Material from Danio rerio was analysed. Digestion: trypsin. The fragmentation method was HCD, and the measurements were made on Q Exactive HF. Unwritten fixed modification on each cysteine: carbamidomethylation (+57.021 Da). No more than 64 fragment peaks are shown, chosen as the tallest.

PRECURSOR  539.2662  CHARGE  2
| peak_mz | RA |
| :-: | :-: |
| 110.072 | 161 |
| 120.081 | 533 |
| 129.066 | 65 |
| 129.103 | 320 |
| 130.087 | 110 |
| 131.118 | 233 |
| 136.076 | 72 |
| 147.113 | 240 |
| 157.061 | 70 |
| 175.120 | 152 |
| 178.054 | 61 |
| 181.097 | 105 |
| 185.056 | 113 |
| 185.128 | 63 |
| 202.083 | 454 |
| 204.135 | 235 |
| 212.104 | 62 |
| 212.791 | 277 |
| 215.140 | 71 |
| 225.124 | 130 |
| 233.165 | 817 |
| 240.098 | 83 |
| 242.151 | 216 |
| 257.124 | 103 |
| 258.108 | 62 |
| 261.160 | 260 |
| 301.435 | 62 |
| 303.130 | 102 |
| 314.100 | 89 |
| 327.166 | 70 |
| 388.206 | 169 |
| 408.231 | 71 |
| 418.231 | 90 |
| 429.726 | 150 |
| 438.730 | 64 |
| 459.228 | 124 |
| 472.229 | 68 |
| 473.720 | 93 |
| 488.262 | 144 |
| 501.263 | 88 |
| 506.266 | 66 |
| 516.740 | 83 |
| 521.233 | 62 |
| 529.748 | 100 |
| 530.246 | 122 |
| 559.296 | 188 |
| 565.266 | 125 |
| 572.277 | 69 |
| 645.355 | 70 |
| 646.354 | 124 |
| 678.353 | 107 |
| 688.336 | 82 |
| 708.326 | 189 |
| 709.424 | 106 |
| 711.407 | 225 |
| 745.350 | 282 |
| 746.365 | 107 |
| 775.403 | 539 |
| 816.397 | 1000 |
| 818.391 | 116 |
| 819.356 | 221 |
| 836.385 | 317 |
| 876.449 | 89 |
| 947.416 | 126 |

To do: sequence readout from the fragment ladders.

From precursor m/z 539.2662 and charge 2+, the neutral mass comes to 1076.518 Da.

y series | from C-terminus | start H2O + H+ (19.018):
y1 147.113: +128.095 = K
y2 204.135: +57.022 = G
y4 418.231: +214.096 = possibly D + V
y5 565.266: +147.035 = M(+15.99)
y6 678.353: +113.087 = L/I
y7 775.403: +97.050 = P
y8 876.449: +101.046 = T
From the final y ion to the whole peptide (MH+): 201.08 = possibly N + S

b series, N-terminal residue first, counted from a proton (1.007):
b2 202.083: +201.076 = possibly N + S
b3 303.130: +101.047 = T

So far the sequence reads [201.076]TPLM[+15.9949][214.096]GK, with masses in place of the unread parts. I and L are not distinguished.

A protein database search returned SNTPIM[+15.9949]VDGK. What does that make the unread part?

SN weighs 201.075, for the gap of 201.076.
VD weighs 214.095, for the gap of 214.096.
Total: 1076.517 Da calculated, 1076.518 Da from the precursor.

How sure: near certain
Identified fragments: [(147.113, "y1"), (204.135, "y2"), (418.231, "y4"), (565.266, "y5"), (678.353, "y6"), (775.403, "y7"), (388.206, "y7^2"), (876.449, "y8"), (438.730, "y8^2"), (202.083, "b2"), (303.130, "b3"), (129.103, "y1-H2O"), (130.087, "y1-NH3"), (711.407, "y7-CH4SO"), (429.726, "y8-H2O^2"), (185.056, "b2-NH3"), (459.228, "internal TPIM[+15.9949]"), (572.277, "internal PIM[+15.9949]VD")]